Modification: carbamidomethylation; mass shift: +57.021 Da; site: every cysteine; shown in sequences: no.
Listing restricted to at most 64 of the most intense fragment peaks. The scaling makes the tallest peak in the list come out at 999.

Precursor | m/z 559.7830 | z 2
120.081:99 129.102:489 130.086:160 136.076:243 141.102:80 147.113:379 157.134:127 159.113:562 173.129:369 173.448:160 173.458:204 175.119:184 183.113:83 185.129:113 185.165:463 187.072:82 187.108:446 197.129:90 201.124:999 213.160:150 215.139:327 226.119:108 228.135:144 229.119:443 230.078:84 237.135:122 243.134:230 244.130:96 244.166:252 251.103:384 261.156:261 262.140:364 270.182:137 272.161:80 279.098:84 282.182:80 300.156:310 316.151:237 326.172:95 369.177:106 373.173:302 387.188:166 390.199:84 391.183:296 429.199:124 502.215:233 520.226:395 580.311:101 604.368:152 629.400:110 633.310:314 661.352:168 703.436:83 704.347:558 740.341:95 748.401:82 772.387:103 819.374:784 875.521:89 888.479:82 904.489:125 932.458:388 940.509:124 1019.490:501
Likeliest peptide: VSLDALEEDK (near certain, 99%)
Molecular formula: C47H79N11O20
Calculated mass: 1117.5503 Da
Error: +1.0 ppm
Matched intensity: 48%
Cleavages seen: 9 of 9
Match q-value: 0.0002
Taxon: Fusobacterium nucleatum
Observed mass: 1117.551 Da
Order taken from the database: none
Peaks accounted for:
m/z 147.113: y1+
m/z 262.140: y2+
m/z 391.183: y3+
m/z 520.226: y4+
m/z 633.310: y5+
m/z 704.347: y6+
m/z 819.374: y7+
m/z 932.458: y8+
m/z 1019.490: y9+
m/z 187.108: b2+
m/z 129.102: y1-H2O+
m/z 130.086: y1-NH3+
m/z 244.130: y2-H2O+
m/z 373.173: y3-H2O+
m/z 502.215: y4-H2O+
m/z 282.182: b3-H2O+
m/z 159.113: a2+
m/z 300.156: int(LDA)
m/z 316.151: int(SLD)
m/z 387.188: int(SLDA)
m/z 429.199: int(DALE)

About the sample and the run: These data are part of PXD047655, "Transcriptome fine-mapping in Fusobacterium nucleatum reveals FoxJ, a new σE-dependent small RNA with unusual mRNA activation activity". Species: Fusobacterium nucleatum subsp. nucleatum ATCC 23726. Proteolysis: trypsin. The instrument was Orbitrap Fusion, and the fragmentation method was HCD.